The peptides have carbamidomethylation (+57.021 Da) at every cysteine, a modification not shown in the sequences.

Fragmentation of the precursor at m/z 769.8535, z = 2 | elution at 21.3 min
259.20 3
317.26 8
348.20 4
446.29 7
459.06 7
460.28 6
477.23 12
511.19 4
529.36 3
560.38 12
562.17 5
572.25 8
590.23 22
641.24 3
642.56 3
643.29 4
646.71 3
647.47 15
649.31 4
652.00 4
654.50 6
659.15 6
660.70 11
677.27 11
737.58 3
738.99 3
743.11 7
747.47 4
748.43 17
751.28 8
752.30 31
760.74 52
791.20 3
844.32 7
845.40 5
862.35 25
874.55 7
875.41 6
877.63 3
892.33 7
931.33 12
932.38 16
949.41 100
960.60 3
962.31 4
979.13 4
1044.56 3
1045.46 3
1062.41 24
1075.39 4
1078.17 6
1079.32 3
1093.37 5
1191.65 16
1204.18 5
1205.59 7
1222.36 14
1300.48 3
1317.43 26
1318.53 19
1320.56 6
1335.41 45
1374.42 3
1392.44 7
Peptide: SMEEISNTSNEIGK
Assignment confidence: confident
Monoisotopic mass: 1537.6930 Da; Backbone bonds with an ion: 12 of 13; Cleavage: one end was not made by the enzyme; Stretches of unproven order: S1-M2
Fragment matches:
| m/z | ion |
|---|---|
| 317.26 | y3 |
| 446.29 | y4 |
| 560.38 | y5 |
| 647.47 | y6 |
| 748.43 | y7 |
| 862.35 | y8 |
| 949.41 | y9 |
| 1062.41 | y10 |
| 1191.65 | y11 |
| 1320.56 | y12 |
| 660.70 | y12²⁺ |
| 348.20 | b3 |
| 477.23 | b4 |
| 590.23 | b5 |
| 677.27 | b6 |
| 791.20 | b7 |
| 892.33 | b8 |
| 1093.37 | b10 |
| 1222.36 | b11 |
| 1335.41 | b12 |
| 1392.44 | b13 |
| 844.32 | y8-H2O |
| 931.33 | y9-H2O |
| 932.38 | y9-NH3 |
| 1044.56 | y10-H2O |
| 459.06 | b4-H2O |
| 572.25 | b5-H2O |
| 659.15 | b6-H2O |
| 962.31 | b9-NH3 |
| 1075.39 | b10-H2O |
| 1205.59 | b11-NH3 |
| 1317.43 | b12-H2O |
| 562.17 | a5 |
| 649.31 | a6 |
| 760.74 | prec-H2O²⁺ |

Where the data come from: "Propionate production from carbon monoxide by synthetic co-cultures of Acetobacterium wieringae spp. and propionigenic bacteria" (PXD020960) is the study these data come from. Species listed for the study: Acetobacterium wieringae and Anaerotignum neopropionicum DSM 3847. Enzymatic digestion was performed using trypsin. Note that the data were acquired on LTQ Orbitrap with CID fragmentation. Fragments were measured at unit resolution, so match them within 0.5 m/z.